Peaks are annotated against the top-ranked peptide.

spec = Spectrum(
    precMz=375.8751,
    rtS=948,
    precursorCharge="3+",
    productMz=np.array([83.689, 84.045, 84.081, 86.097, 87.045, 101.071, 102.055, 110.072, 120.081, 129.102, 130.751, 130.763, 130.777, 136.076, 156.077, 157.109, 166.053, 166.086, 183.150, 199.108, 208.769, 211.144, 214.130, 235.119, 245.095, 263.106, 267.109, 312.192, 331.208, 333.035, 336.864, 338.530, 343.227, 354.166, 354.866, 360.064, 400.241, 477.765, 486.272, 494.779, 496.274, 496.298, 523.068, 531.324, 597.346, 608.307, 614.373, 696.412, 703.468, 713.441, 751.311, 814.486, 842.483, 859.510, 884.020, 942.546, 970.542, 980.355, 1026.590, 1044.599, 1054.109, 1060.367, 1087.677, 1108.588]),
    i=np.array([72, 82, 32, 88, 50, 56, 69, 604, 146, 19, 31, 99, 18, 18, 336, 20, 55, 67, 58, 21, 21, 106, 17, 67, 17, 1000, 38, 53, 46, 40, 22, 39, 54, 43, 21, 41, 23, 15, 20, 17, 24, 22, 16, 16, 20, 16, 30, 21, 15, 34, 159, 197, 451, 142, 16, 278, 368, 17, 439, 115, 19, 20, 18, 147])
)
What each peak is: 156.077 [y1 +H], 157.109 [b2 2+ +RR], 400.241 [b3 +S], 614.373 [b5 +IT], 713.441 [b6 +V], 842.483 [b7 +E], 970.542 [b8 +Q], 267.109 [y2-NH3], 496.298 [b4-NH3], 597.346 [b5-NH3], 696.412 [b6-NH3], 814.486 [a7], 942.546 [a8], 84.045 [immonium E-H2O], 86.097 [immonium L/I], 101.071 [immonium Q], 102.055 [immonium E], 110.072 [immonium H]
Best candidate: RRSITVEQH [99%]
Elemental formula: C46H80N18O15
Calculated mass: 1124.6051 Da
Intensity explained: 44%
Cleavages seen: 6 of 8
Residues the ladder does not order: I4-T5

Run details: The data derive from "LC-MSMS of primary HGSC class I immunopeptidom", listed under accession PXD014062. The sample was sourced from Homo sapiens. Survey of the MHC class I immunopeptidome of primary high-grade serous ovarian cancer tumors to find tumor-specific antigens, including those from non-exonic and aberrantly expressed sequences. Each tumor was analysed separately, with some tumors injected twice; there are no treatment or control groups. Tumor homogenized in CHAPS lysis buffer; MHC class I peptides immunoprecipitated with W6/32 antibody beads, dried; nano-LC C18 56-min gradient on Q Exactive HF, data-dependent top-20 MS/MS. Sample details: material: ovarian tumor tissue; clinical group: high-grade serous ovarian carcinoma; extract: MHC class I immunoprecipitated peptides (W6/32). The peptides were analyzed without enzymatic digestion. Recorded on Q Exactive HF.